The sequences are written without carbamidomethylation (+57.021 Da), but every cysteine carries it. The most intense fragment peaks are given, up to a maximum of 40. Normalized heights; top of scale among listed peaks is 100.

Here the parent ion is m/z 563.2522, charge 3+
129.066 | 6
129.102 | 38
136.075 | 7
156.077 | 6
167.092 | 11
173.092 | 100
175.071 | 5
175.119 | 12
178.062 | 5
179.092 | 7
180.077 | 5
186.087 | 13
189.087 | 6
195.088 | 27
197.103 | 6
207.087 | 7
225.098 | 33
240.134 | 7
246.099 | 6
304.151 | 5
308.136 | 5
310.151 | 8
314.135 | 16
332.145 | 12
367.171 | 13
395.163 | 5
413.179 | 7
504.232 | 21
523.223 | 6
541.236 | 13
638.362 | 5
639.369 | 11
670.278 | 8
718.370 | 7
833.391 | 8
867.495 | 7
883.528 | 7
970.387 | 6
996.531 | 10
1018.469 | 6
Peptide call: HSTSQEGQDTIHGHPG
Confidence: 0.99
PTMs: none
Theoretical neutral mass: 1686.7346 Da
Explained intensity: 66%
Bonds covered: 10 of 15
Species: Homo sapiens
Precursor neutral mass: 1686.735 Da
Residues the ladder does not order: H1-S2, T3-S4, G7-Q8, T10-I11, P15-G16
Fragment assignments:
167.092: int HG-CO
173.092: y2
186.087: int GQ
189.087: int ST
195.088: int HG
197.103: a2
207.087: b2-H2O
225.098: b2
308.136: b3-H2O
310.151: y3
332.145: int HGH
367.171: y4
395.163: b4-H2O
413.179: b4
504.232: y5
523.223: b5-H2O
541.236: b5
670.278: b6
718.370: y7
833.391: y8
970.387: b9
1018.469: y10

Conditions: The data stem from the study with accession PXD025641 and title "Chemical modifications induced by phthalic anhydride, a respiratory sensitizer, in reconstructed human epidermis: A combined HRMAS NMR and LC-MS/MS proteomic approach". organism=Homo sapiens. The sample: material: reconstructed human epidermis; treatment: phthalic anhydride (13C). Digestion protease: trypsin. Data acquired on Q Exactive HF.